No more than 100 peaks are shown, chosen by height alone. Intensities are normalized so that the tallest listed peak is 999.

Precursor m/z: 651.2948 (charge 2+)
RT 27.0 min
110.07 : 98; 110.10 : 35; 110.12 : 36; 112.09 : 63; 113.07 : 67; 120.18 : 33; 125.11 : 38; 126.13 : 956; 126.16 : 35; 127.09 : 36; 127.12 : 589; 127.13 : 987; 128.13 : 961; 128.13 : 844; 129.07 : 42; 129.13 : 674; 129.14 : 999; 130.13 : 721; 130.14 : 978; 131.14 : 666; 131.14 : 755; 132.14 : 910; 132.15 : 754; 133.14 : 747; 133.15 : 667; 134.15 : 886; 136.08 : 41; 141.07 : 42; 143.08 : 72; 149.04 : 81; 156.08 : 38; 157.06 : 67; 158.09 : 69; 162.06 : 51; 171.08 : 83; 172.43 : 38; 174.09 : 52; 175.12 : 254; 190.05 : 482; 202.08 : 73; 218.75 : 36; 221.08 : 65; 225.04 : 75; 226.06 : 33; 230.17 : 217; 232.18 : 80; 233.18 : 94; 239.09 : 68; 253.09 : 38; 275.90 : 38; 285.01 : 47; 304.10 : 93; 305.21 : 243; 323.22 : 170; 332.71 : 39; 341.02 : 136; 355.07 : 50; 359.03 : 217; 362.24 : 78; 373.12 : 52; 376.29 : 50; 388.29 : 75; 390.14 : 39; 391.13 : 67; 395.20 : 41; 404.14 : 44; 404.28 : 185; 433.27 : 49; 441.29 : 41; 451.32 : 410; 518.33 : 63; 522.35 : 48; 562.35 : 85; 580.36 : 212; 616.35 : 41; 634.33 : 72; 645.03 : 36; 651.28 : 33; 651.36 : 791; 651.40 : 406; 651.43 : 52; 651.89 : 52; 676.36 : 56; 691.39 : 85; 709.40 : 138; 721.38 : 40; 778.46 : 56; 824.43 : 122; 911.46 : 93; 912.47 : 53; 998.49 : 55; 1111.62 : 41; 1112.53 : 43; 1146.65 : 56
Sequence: [Acetyl]-M[Oxidation]NSSDEEK[TMTpro]
Confidence: secure
Mods: acetylation on the N-terminus, oxidation on M1 and a TMTpro tag on K8 | Calculated monoisotopic mass: 1300.5778 Da | Precursor mass error: -2.1 ppm | Bond coverage: 7 of 7 | Protein match: Shootin-1 (SHTN1, A0MZ66) | Residues: 1-8 | Order taken from the database: none
Ion assignments: tag reporter (126.13) | tag reporter (127.12) | tag reporter (127.13) | tag reporter (128.13) | tag reporter (128.13) | tag reporter (129.13) | tag reporter (129.14) | tag reporter (130.13) | tag reporter (130.14) | tag reporter (131.14) | tag reporter (131.14) | tag reporter (132.14) | tag reporter (132.15) | tag reporter (133.14) | tag reporter (133.15) | tag reporter (134.15) | a1 (162.06) | b1 (190.05) | b2 (304.10) | tag ion (305.21) | b3-H2O (373.12) | b3 (391.13) | internal-NSSD (404.14) | y1 (451.32) | y2-H2O (562.35) | y2 (580.36) | y3-H2O (691.39) | y3 (709.40) | y4 (824.43) | y5 (911.46) | y5 iso1 (912.47) | y6 (998.49) | y7 (1112.53)

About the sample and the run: The sample was obtained from Homo sapiens. The digestion used trypsin. Fragmentation by HCD; spectra measured on Orbitrap Exploris 480.